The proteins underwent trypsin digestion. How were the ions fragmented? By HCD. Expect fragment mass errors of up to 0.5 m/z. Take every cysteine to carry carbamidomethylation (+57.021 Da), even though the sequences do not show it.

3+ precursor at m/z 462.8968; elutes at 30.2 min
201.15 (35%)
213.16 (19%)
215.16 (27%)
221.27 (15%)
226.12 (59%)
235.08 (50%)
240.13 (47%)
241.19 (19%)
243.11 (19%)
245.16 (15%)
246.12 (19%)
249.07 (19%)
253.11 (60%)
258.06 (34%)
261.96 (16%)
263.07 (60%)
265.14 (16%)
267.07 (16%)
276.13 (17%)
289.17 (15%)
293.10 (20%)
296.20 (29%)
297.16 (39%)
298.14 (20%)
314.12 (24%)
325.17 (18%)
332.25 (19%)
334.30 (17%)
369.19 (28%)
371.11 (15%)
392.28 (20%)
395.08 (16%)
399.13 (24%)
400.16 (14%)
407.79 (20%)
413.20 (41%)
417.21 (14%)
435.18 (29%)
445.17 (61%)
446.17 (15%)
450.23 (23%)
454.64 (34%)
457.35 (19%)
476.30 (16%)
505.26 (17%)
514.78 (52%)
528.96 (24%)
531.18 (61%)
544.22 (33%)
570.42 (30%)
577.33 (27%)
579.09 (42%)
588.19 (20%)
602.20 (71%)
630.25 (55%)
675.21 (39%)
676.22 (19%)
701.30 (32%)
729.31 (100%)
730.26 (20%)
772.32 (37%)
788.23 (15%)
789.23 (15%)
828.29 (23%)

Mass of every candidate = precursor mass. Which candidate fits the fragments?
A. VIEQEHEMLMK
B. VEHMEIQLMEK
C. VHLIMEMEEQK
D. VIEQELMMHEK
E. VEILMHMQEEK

Chosen: D (VIEQELMMHEK). A count of matched b and y ions gives 5 for A, 5 for B, 3 for C, 8 for D and 3 for E.

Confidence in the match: 98%
Fragment ions:
mz,ion
213.16,b2
226.12,y5³⁺
276.13,y2
314.12,a3
395.08,y3-H2O or y6²⁺
413.20,y3
544.22,y4
675.21,y5
676.22,y5 M+1
788.23,y6